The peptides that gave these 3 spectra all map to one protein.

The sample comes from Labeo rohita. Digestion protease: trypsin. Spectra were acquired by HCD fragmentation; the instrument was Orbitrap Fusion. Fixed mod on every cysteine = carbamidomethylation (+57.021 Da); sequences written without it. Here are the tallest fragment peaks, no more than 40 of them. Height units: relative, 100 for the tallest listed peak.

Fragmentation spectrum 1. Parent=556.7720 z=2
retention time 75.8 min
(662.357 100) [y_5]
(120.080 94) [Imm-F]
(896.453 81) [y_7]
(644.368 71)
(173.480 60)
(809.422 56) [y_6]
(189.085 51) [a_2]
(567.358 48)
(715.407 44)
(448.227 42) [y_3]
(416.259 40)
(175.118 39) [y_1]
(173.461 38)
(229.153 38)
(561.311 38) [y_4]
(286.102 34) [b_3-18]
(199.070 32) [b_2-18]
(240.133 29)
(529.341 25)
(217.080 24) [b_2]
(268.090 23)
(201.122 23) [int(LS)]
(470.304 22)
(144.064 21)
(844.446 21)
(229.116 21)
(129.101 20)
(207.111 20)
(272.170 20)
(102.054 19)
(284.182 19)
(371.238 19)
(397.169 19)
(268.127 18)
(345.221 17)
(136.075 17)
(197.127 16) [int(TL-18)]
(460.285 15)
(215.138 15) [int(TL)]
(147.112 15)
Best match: DTSFTLSWR (99%)

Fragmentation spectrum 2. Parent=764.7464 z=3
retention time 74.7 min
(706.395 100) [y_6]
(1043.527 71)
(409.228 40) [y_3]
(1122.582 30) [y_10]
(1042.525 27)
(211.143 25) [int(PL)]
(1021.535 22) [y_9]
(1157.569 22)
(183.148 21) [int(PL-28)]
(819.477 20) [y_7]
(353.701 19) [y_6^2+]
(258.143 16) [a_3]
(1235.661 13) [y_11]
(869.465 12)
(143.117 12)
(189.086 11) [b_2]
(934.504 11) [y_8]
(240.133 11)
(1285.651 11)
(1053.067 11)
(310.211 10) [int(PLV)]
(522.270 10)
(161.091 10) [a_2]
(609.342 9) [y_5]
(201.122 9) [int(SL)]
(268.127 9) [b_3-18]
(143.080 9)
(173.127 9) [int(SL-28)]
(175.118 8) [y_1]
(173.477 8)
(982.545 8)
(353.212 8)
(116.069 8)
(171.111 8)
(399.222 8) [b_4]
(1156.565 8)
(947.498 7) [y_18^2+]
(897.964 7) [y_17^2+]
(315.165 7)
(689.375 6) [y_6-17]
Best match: STPLVGTATTQLTSDLPSLPHR (99%)

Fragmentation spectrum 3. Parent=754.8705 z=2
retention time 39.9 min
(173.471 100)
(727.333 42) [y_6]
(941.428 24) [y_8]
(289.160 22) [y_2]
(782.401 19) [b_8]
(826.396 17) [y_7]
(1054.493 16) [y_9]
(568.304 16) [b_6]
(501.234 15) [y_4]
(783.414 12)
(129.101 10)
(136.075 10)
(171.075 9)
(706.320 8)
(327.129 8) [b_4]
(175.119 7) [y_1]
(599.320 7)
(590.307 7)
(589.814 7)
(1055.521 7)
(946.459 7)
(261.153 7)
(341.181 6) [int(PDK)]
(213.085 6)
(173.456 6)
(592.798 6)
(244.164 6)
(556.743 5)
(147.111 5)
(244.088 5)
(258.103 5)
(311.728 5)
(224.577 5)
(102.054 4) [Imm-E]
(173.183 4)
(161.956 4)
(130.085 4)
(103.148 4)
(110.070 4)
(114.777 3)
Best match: GGPDKLDVPEPDNR (99%)

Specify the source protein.
Fibronectin (ROHU_018088, A0A498NCX8).